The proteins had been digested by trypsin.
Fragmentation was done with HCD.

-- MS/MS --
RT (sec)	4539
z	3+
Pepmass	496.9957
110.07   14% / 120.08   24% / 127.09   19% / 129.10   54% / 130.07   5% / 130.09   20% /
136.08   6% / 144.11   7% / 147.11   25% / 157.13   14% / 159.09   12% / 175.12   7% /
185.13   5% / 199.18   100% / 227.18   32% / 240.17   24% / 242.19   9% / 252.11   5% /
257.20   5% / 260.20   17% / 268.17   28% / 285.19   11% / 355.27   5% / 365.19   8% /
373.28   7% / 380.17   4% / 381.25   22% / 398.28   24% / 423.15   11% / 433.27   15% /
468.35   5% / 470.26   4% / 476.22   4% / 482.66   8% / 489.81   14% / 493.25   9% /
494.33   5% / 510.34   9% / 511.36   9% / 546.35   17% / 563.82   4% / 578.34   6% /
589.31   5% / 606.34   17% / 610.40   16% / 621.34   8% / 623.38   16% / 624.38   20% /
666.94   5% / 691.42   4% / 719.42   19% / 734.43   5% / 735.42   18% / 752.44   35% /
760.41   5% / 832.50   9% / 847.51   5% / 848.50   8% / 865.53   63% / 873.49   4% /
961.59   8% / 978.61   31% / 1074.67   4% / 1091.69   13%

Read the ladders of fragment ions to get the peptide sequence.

A neutral mass of 1487.965 Da follows from the precursor at m/z 496.9957 with charge 3+.

In the y series, reading runs from the C-terminus and begins at water plus a proton (19.018):
y1 147.11: +128.09 = K
y2 260.20: +113.09 = L/I
y3 373.28: +113.08 = L/I
y4 510.34: +137.06 = H
y5 624.38: +114.04 = N
y6 752.44: +128.06 = Q
y7 865.53: +113.09 = L/I
y8 978.61: +113.08 = L/I
y9 1091.69: +113.08 = L/I
Remaining mass between the last y ion and MH+: 397.28 = a stretch of undetermined residues

In the b series, reading runs from the N-terminus and begins at a proton (1.007):
b 398.28: +397.27 = a stretch of undetermined residues
b 511.36: +113.08 = L/I

So far the sequence reads <397.27>LLLQNHLLK, with masses in place of the unread parts. L is written for L/I.

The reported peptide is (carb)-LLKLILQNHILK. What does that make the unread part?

The gap of 397.27 is (carb)-LLK, calculated 397.269.
Total: 1487.955 Da calculated, 1487.965 Da from the precursor.

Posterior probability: 0.90
Interpreted peaks: int. LI-CO = 199.18, y7+ = 865.53, a1+ = 129.10, y6+ = 752.44, int. LI = 227.18, y8+ = 978.61, y1+ = 147.11, b3+ = 398.28, b3-NH3+ = 381.25, y1-NH3+ = 130.09, y5+ = 624.38, y6-NH3+ = 735.42, y2+ = 260.20, y9++ = 546.35, y10++ = 610.40, y7++ = 433.27, y8++ = 489.81, imm(H) = 110.07, y9+ = 1091.69, a2+ = 242.19, b4+ = 511.36, y4+ = 510.34, int. NHI = 365.19, y7-NH3+ = 848.50, y8-NH3+ = 961.59, y3+ = 373.28, int. LKLI = 468.35, y3-H2O+ = 355.27, b4-NH3+ = 494.33, int. NH = 252.11, y11++ = 666.94, int. QNH = 380.17, y9-NH3+ = 1074.67